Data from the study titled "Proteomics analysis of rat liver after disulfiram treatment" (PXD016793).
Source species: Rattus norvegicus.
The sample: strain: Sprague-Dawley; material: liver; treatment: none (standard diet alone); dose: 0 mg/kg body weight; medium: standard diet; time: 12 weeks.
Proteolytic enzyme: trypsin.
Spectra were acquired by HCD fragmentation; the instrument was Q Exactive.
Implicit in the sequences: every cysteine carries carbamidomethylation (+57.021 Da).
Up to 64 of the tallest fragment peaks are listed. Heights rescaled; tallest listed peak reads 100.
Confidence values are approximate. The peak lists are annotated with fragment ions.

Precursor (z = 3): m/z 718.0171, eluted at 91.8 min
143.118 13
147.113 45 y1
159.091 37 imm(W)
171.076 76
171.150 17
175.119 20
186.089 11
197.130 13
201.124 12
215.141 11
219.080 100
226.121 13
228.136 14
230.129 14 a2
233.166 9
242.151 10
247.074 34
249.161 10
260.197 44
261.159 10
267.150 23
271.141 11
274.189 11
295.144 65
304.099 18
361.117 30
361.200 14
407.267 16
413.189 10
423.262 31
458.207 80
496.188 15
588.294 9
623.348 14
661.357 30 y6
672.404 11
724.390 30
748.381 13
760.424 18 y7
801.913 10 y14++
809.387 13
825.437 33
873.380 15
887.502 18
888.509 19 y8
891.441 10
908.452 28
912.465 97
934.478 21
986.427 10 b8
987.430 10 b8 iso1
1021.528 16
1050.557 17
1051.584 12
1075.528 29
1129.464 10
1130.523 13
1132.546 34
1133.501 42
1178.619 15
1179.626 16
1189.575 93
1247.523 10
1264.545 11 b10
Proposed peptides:
1. WAEYHADIYDKVSGELQK	90%
Mods: none
Protein's organism: Rattus norvegicus
Order not fixed by the main ion series: W1-Y4, H5-I8, Y9-D10, S13-Q17
Probably co-isolated: DMGGYSTTTDFIK/2 at m/z 718.32, with b2 247.074, y2 260.197, b3 304.099, b4 361.117, y3 407.267, y6 724.390, y7 825.437, y8 912.465, y9 1075.528, y11 1189.575